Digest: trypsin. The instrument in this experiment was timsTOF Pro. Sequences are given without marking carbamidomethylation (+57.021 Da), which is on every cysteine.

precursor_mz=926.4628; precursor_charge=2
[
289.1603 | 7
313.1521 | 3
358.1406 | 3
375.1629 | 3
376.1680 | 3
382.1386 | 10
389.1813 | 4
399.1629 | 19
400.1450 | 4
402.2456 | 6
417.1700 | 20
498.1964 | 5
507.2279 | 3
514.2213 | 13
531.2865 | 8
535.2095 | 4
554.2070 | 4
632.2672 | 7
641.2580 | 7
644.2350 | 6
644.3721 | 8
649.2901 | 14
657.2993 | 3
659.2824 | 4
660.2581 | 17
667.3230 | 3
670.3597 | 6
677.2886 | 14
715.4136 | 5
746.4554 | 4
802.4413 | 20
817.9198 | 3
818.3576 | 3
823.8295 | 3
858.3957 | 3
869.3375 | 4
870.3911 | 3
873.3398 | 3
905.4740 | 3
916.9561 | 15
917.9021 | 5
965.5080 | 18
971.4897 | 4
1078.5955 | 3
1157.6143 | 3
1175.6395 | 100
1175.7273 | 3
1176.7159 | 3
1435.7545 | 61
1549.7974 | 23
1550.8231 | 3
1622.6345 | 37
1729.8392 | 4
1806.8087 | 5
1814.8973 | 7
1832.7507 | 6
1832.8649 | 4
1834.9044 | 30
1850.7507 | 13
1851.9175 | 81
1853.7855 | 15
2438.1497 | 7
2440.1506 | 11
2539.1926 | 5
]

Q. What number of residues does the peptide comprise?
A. 16 residues in total.

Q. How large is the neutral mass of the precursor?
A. M = (m/z − 1.00728) × 2 = 1850.911 Da.

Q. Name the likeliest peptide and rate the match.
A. NSTNPYPIYSAIELNR
Confidence in the match: very high
Other possibilities: -

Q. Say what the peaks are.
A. 1175.6395 is y10; 1851.9175 is p; 1435.7545 is y12; 1549.7974 is y13; 802.4413 is y7; 417.1700 is b4; 399.1629 is b4-H2O; 965.5080 is y8; 660.2581 is b6-NH3; 649.2901 is a6; 677.2886 is b6; 514.2213 is b5; 644.3721 is y5; 531.2865 is y4; 289.1603 is y2; 402.2456 is y3; 715.4136 is y6; 400.1450 is b4-NH3; 659.2824 is b6-H2O; 870.3911 is b8-NH3; 313.1521 is int TNP; 1078.5955 is y9; 375.1629 is int NPY